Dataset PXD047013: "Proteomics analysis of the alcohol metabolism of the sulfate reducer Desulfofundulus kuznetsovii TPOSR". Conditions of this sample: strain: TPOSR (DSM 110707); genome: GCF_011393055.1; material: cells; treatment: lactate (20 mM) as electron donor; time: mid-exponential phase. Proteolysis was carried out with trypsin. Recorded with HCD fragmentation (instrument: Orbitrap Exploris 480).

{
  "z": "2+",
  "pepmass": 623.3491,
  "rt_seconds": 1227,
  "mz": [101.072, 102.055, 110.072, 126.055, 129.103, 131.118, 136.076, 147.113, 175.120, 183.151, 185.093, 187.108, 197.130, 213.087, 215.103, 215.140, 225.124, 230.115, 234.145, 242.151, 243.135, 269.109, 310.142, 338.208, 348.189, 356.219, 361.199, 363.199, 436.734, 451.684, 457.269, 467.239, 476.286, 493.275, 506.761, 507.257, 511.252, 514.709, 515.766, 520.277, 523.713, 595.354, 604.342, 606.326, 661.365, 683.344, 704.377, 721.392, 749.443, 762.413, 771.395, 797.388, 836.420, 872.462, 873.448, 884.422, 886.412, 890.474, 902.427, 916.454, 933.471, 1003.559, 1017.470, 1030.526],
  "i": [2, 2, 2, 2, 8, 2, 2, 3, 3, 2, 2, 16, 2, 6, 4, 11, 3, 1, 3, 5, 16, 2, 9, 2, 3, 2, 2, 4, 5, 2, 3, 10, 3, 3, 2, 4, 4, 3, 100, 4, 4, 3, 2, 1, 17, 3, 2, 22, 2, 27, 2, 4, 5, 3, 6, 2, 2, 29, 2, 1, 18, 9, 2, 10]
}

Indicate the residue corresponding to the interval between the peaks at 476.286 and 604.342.
The gap amounts to 128.056; the matching residue is glutamine (Q) at residue mass 128.059.

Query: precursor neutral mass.
1244.684 Da, calculated as (m/z − 1.00728) × 2.

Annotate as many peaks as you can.
175.120,y_1
363.199,y_3
476.286,y_4
604.342,y_5
661.365,y_6
762.413,y_7
890.474,y_8
1003.559,y_9
243.135,b_2
356.219,b_3
872.462,y_8-H2O
873.448,y_8-NH3
436.734,y_8-H2O^2+
493.275,y_9-H2O^2+
225.124,b_2-H2O
338.208,b_3-H2O
102.055,a_1
215.140,a_2
101.072,immonium Q

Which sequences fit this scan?
ELIQTGQLSTR
Probability: 0.99
Probably mixed in: DVPPDPIYNSK, 2+, precursor 622.81. Ions: y_1 147.113, b_2 215.103, y_2 234.145, y_3 348.189, y_4 511.252, y_6 721.392, y_7 836.420, y_8 933.471, y_9 1030.526